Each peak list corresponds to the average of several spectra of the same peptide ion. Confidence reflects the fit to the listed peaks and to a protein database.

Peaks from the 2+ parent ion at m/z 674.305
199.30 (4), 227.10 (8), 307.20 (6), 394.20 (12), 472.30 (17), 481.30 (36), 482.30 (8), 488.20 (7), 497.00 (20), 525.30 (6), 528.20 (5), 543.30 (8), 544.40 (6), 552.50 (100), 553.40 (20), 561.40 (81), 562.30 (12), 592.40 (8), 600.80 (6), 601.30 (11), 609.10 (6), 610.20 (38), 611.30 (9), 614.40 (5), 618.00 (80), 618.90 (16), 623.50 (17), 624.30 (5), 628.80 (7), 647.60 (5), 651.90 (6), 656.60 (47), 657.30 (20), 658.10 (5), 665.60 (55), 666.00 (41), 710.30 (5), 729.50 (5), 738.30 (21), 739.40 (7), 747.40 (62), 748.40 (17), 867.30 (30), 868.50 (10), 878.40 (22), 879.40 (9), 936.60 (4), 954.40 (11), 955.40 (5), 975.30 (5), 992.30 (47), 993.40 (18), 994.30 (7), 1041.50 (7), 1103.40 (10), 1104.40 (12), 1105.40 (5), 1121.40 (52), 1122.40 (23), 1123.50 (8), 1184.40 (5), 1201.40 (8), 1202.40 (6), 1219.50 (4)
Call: ILENMHESSC(cam)K (99%)
PTMs: carbamidomethylation on C10
Formula: C54H90N16O20S2
Calculated mass: 1346.5959 Da
From protein: Fibrinogen alpha chain (FGA, P14448)
Position in protein: 37-47
Ion assignments:
  199.30 a2
  227.10 b2
  307.20 y2
  394.20 y3
  481.30 y4
  482.30 y4 M+1
  497.00 y8(2+)
  561.40 y9(2+)
  601.30 b5
  610.20 y5
  611.30 y5 M+1
  618.00 y10(2+)
  665.60 parent-H2O(2+)
  710.30 a6
  738.30 b6
  739.40 b6 M+1
  747.40 y6
  748.40 y6 M+1
  867.30 b7
  878.40 y7
  879.40 y7 M+1
  954.40 b8
  955.40 b8 M+1
  975.30 y8-NH3
  992.30 y8
  993.40 y8 M+1
  1041.50 b9
  1103.40 y9-H2O
  1104.40 y9-NH3
  1105.40 y9-NH3 M+1
  1121.40 y9
  1122.40 y9 M+1
  1184.40 b10-NH3
  1201.40 b10
  1202.40 b10 M+1

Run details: Sample source (organism): Gallus gallus. These are CID spectra. The fragment scans are low resolution (about ±0.5 m/z).